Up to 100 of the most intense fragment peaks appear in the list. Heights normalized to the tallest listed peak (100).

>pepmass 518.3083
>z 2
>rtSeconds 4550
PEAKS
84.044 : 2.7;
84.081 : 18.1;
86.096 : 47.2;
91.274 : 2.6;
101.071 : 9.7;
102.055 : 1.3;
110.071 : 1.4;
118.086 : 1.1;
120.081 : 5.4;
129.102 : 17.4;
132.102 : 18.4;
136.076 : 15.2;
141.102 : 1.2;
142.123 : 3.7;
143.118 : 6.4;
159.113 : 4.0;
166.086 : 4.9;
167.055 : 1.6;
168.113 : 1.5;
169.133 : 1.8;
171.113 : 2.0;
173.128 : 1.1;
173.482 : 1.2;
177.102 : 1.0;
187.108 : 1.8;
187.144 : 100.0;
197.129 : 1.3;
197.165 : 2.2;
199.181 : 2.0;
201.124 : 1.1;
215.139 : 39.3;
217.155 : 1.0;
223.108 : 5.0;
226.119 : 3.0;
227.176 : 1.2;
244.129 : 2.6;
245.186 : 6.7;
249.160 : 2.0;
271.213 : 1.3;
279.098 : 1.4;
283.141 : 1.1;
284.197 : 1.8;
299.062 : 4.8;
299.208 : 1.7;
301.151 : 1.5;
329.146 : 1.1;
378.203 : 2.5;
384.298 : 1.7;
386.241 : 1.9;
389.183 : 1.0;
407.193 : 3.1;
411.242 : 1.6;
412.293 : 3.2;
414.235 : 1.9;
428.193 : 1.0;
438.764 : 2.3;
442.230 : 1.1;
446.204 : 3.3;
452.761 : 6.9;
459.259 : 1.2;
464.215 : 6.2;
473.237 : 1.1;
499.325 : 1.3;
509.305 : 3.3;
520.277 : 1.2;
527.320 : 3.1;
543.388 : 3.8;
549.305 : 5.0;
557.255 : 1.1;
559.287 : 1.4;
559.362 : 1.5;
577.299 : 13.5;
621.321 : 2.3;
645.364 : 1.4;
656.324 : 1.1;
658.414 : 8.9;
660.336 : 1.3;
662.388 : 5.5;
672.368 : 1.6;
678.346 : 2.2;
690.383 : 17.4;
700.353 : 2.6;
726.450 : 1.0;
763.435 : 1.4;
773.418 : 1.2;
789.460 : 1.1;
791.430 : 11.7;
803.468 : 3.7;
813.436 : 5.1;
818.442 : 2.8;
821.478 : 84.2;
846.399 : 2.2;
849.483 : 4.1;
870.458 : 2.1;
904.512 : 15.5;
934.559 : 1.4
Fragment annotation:
- imm K-17, 84.08
- imm L/I, 86.10
- y1, 132.10
- imm Y, 136.08
- int GL-28, 143.12
- int GL, 171.11
- a2, 187.14
- b2-18, 197.13
- b2, 215.14
- y2-18, 227.18
- int DK, 244.13
- y2, 245.19
- int YD, 279.10
- int GLL, 284.20
- int KGL, 299.21
- int DKG, 301.15
- b3, 378.20
- int YDK, 407.19
- y7^2, 411.24
- int KGLL, 412.29
- int DKGL, 414.24
- b8^2, 452.76
- int YDKG, 464.22
- p-18^2, 509.31
- int LYDK, 520.28
- y5, 543.39
- b5, 621.32
- y6, 658.41
- b6-18, 660.34
- b6, 678.35
- a7, 763.44
- b7-18, 773.42
- b7, 791.43
- y7-18, 803.47
- y7, 821.48
- b8, 904.51
- y8, 934.56
First choice: TLYDKGLLL (prob. 0.99)
PTMs: none; Chemical formula: C49H82N10O14; Monoisotopic mass: 1034.6012 Da; Precursor mass error: +0.8 ppm; Matched intensity: 71%; Protein match: Ribosomal oxygenase 1 (RIOX1, Q9H6W3); Residues: 625-633

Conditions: The sample was obtained from Homo sapiens. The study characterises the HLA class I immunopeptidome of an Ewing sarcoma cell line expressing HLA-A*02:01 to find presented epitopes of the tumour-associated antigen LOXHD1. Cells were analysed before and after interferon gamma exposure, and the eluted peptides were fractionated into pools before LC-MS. The peptides were measured without protease digestion. For these measurements the instrument was Orbitrap Fusion and fragmentation was done by HCD.